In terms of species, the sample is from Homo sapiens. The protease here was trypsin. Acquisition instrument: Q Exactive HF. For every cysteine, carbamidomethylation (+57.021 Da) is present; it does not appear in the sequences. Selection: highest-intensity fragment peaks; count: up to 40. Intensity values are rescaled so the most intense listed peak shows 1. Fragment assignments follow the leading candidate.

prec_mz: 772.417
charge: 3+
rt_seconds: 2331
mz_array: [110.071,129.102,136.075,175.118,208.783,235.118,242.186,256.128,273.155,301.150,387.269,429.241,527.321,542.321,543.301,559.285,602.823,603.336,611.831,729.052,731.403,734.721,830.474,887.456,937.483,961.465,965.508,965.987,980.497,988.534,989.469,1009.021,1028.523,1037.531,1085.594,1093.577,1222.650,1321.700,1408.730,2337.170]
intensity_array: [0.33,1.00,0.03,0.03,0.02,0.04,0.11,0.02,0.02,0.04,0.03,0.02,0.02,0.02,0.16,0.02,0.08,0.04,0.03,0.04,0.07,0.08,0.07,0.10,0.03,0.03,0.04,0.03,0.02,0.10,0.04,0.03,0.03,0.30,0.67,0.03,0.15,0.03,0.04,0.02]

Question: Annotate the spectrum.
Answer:
175.118  y1
387.269  y3
603.336  y5
731.403  y6
830.474  y7
988.534  y9
1085.594  y10
543.301  y10^2
1222.650  y11
611.831  y11^2
1321.700  y12
1408.730  y13
887.456  y16^2
965.508  y18^2
1009.021  y19^2
1037.531  y20^2
734.721  y21^3
242.186  b2
542.321  b6
1093.577  b11
602.823  y11-H2O^2
1028.523  y20-H2O^2
235.118  internal HP
256.128  internal PGT
273.155  internal KGS
301.150  internal GSGV
110.071  Imm-H
136.075  Imm-Y

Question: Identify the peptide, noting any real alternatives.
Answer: LKGSGVTTYSVHPGTVQSELVR
Est. probability: 99%